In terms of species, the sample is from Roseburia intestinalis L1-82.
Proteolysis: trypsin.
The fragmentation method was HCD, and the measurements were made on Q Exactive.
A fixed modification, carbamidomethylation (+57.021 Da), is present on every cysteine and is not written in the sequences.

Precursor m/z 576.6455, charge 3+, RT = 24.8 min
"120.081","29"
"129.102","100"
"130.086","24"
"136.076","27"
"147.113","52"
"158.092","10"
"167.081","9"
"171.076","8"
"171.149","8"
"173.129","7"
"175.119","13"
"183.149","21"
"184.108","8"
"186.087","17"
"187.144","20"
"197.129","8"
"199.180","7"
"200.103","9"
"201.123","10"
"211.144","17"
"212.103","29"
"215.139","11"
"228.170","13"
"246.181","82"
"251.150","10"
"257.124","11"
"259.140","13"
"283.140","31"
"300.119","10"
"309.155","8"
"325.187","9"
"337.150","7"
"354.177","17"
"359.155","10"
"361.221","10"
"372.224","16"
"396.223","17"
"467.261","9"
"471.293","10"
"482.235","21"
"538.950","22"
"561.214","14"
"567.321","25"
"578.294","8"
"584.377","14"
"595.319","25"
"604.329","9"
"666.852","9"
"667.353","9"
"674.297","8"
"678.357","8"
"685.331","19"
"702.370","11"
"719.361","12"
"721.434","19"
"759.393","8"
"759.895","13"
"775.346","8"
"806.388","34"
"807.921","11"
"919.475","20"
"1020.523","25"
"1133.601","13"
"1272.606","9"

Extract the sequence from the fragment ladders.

The precursor has m/z 576.6455 and charge 3+, which gives a neutral mass of 1726.915 Da.

For the y series, read from the C-terminus and start from water plus a proton (19.018):
y1 147.113: +128.095 = K
y2 246.181: +99.068 = V
y? 604.329: +358.148 = a gap (residues unknown)
y? 719.361: +115.032 = D
y? 806.388: +87.027 = S
y? 919.475: +113.087 = L/I
y? 1020.523: +101.048 = T
y? 1133.601: +113.078 = L/I
Last y ion to MH+: 594.32 = a gap (residues unknown)

b series, N-terminal end first, starting from the mass of a proton (1.007):
b2 211.144: +210.137 = a gap, perhaps L/I + P
b3 325.187: +114.043 = N
b4 396.223: +71.036 = A
b5 467.261: +71.038 = A
b6 595.319: +128.058 = Q

Result: <gap 210.137>NAAQLTLSD<gap 358.148>VK, incomplete where a mass is shown. Leu and Ile weigh the same, so both are written L.

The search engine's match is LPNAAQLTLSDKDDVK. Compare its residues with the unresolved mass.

210.137 Da is LP, whose residues add up to 210.137.
358.148 Da is KDD, whose residues add up to 358.149.
Whole peptide: calculated 1726.910 Da, measured 1726.915.

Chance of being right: 99%
Labelled peaks: y1-H2O+ = 129.10 | y1-NH3+ = 130.09 | y1+ = 147.11 | a2+ = 183.15 | b2+ = 211.14 | y2-H2O+ = 228.17 | y2+ = 246.18 | int NAA = 257.12 | int PNA = 283.14 | b3+ = 325.19 | int PNAA = 354.18 | int DKD = 359.16 | b4+ = 396.22 | b5+ = 467.26 | int PNAAQ = 482.24 | y15+++ = 538.95 | a6+ = 567.32 | b6-NH3+ = 578.29 | b6+ = 595.32 | y5+ = 604.33 | y12++ = 666.85 | y12++ isotope = 667.35 | y13++ = 702.37 | y6+ = 719.36 | y14++ = 759.39 | y14++ isotope = 759.90 | y7+ = 806.39 | y15++ = 807.92 | y8+ = 919.48 | y9+ = 1020.52 | y10+ = 1133.60